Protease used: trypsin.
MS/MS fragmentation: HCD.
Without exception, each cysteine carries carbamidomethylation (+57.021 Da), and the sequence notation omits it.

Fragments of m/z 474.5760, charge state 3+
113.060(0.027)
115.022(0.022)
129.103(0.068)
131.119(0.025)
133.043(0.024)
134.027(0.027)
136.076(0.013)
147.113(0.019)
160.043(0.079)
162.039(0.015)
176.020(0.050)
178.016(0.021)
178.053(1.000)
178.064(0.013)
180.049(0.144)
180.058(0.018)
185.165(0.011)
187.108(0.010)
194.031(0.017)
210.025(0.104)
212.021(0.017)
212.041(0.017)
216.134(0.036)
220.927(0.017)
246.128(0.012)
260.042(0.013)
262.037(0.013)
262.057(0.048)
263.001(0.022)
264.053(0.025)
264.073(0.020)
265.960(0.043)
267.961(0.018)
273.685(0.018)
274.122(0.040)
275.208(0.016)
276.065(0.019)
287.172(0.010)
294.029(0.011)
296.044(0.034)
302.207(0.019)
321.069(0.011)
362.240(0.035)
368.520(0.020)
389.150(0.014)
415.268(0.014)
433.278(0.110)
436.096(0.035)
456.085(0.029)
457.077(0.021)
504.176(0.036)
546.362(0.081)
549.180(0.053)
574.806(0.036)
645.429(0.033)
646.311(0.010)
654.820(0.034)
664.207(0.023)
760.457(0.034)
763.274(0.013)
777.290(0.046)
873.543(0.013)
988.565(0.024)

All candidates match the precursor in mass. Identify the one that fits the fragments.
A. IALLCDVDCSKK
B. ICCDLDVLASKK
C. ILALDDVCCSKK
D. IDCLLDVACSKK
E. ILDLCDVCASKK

Answer: B
How many b and y ions does each candidate match? 4 for A, 15 for B, 4 for C, 5 for D and 5 for E.

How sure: very strong, 99%
Assignments: 147.113 y1 | 275.208 y2 | 362.240 y3 | 433.278 y4 | 546.362 y5 | 273.685 y5^2 | 645.429 y6 | 760.457 y7 | 873.543 y8 | 988.565 y9 | 574.806 y10^2 | 654.820 y11^2 | 274.122 b2 | 549.180 b4 | 777.290 b6 | 129.103 y1-18 | 415.268 y4-18 | 646.311 y11-17^2 | 246.128 a2 | 287.172 internal ASK | 389.150 internal CDL | 436.096 internal CCD | 504.176 internal CDLD | 133.043 imm(C(cam))